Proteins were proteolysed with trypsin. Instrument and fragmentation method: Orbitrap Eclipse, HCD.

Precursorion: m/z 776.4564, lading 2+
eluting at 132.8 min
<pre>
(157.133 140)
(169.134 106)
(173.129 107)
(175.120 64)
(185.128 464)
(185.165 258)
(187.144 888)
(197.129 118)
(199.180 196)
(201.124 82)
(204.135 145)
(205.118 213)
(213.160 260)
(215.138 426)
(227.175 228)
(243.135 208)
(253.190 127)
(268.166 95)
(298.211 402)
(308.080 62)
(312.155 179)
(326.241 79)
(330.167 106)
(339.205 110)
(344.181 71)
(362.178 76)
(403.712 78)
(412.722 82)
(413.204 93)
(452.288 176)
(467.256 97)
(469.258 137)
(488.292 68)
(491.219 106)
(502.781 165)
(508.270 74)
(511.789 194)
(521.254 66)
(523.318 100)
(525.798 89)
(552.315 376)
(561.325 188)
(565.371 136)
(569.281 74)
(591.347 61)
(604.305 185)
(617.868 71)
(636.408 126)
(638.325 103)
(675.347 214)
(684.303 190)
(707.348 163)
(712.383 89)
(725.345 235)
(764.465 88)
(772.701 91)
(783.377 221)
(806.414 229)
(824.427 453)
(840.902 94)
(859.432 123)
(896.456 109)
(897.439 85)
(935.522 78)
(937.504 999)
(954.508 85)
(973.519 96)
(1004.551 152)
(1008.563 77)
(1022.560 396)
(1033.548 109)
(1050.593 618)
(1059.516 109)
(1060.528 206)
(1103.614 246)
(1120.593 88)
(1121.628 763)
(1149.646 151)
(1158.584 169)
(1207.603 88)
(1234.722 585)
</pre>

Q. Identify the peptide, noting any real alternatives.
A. IAIPGLAGAGNSVLLVS (99%)

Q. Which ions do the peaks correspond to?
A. b13 at 1121.628, b14 at 1234.722, b2 at 185.128, b3 at 298.211, b12 at 1022.560, b13-H2O at 1103.614, y2 at 205.118, b5 at 452.288, b12-H2O at 1004.551, a2 at 157.133, b6 at 565.371, b7 at 636.408, internal AIPG at 339.205, internal IPG at 268.166, b9 at 764.465, internal VLL at 326.241, b11 at 935.522